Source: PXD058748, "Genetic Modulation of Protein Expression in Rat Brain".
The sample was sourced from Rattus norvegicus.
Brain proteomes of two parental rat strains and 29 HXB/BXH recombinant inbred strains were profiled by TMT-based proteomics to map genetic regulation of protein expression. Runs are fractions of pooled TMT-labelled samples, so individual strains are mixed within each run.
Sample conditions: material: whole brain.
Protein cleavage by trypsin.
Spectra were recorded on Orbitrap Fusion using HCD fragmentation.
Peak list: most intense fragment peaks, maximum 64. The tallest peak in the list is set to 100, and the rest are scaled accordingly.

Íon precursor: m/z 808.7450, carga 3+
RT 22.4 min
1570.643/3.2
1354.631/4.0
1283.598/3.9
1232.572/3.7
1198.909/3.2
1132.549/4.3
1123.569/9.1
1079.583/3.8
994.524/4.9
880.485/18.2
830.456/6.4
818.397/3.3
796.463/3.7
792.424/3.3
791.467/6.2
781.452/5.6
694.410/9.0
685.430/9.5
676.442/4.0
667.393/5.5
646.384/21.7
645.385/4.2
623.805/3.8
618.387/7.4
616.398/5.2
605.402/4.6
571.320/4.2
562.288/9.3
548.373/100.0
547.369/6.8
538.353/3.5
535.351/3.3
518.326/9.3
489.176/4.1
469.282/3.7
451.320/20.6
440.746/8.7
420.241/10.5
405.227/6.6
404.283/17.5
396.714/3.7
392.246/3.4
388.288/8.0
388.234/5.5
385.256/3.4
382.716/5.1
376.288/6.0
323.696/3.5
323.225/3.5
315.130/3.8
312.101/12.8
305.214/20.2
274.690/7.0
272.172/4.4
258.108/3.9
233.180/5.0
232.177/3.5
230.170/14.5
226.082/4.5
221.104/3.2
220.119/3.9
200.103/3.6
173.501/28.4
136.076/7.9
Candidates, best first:
1. [TMTpro]-VNQYANEC[Carbamidomethyl]AQEQHPK[TMTpro] (prob. 99%)
Modified residues: a TMTpro tag on the N-terminus, carbamidomethylation on C8 and a TMTpro tag on K15
Precursor mass error: -0.7 ppm
Share of listed intensity explained: 55%
Source protein: Spectrin alpha chain, erythrocytic 1 (Spta1, D4A678)
Residues: 215-229
Marked peaks:
1570.643/3.2 (?)
1354.631/4.0 (b9+)
1283.598/3.9 (b8+)
1232.572/3.7 (?)
1198.909/3.2 (?)
1132.549/4.3 (?)
1123.569/9.1 (b7+)
1079.583/3.8 (?)
994.524/4.9 (b6+)
880.485/18.2 (b5+)
830.456/6.4 (?)
818.397/3.3 (?)
796.463/3.7 (y4-NH3+)
792.424/3.3 (b4-NH3+)
791.467/6.2 (?)
781.452/5.6 (?)
694.410/9.0 (?)
685.430/9.5 (y3+)
676.442/4.0 (?)
667.393/5.5 (?)
646.384/21.7 (b3+)
645.385/4.2 (?)
623.805/3.8 (?)
618.387/7.4 (a3+)
616.398/5.2 (?)
605.402/4.6 (?)
571.320/4.2 (y7++)
562.288/9.3 (?)
548.373/100.0 (y2+)
547.369/6.8 (?)
538.353/3.5 (?)
535.351/3.3 (?)
518.326/9.3 (b2+)
489.176/4.1 (int(EC[Carbamidomethyl]AQ))
469.282/3.7 (?)
451.320/20.6 (y1+)
440.746/8.7 (?)
420.241/10.5 (?)
405.227/6.6 (?)
404.283/17.5 (b1+)
396.714/3.7 (?)
392.246/3.4 (?)
388.288/8.0 (?)
388.234/5.5 (?)
385.256/3.4 (?)
382.716/5.1 (?)
376.288/6.0 (a1+)
323.696/3.5 (?)
323.225/3.5 (?)
315.130/3.8 (int(ANE))
312.101/12.8 (?)
305.214/20.2 (cleaved tag)
274.690/7.0 (y2++)
272.172/4.4 (?)
258.108/3.9 (int(QE))
233.180/5.0 (?)
232.177/3.5 (?)
230.170/14.5 (?)
226.082/4.5 (?)
221.104/3.2 (?)
220.119/3.9 (?)
200.103/3.6 (int(AQ))
173.501/28.4 (?)
136.076/7.9 (Imm-Y)